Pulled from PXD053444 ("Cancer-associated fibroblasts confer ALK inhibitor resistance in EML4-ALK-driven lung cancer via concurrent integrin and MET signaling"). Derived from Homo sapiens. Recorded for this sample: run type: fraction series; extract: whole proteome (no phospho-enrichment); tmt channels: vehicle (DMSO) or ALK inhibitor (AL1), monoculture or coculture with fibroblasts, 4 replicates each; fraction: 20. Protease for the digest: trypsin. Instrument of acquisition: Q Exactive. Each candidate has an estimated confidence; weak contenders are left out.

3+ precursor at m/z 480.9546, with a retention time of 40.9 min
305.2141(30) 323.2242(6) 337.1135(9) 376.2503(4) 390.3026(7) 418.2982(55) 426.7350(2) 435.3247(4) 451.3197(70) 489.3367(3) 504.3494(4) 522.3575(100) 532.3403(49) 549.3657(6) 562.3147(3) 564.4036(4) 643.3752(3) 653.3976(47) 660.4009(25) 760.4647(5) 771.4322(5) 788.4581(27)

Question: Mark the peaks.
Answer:
451.32,y1
522.36,y2
653.40,y3
418.30,b1
532.34,b2
660.40,b3
788.46,b4
643.38,b3-NH3
771.43,b4-NH3
390.30,a1
504.35,a2
760.46,a4
305.21,cleaved tag

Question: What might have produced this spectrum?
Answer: [+304.2071]-LNQQMAK[+304.2071] - confident, 99%